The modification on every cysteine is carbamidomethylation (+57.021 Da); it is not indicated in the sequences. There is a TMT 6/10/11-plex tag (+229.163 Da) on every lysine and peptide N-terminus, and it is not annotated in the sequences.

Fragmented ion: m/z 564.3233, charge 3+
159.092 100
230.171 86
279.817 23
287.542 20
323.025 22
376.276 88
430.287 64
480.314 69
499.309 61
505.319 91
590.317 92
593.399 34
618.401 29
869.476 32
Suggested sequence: SLCPLSWIEK
Confidence in the match: almost certain, 99%
Modifications: only the fixed ones | Calculated monoisotopic mass: 1689.9530 Da | Bonds covered: 5 of 9 | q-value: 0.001 | Taxon: Danio rerio | Neutral mass: 1689.948 Da | Order not fixed by the main ion series: S1-L2, P4-W7
Annotation: 376.276 (y1), 505.319 (y2), 618.401 (y3), 430.287 (b2), 590.317 (b3), 869.476 (b6-H2O), 159.092 (immonium W), 230.171 (cleaved tag)

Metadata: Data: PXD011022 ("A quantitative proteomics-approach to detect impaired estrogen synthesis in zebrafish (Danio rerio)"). The sample was taken from Danio rerio. Sample details: material: testis; time: 21 days exposure. The peptides come from proteins digested with trypsin. MS/MS acquired on Q Exactive.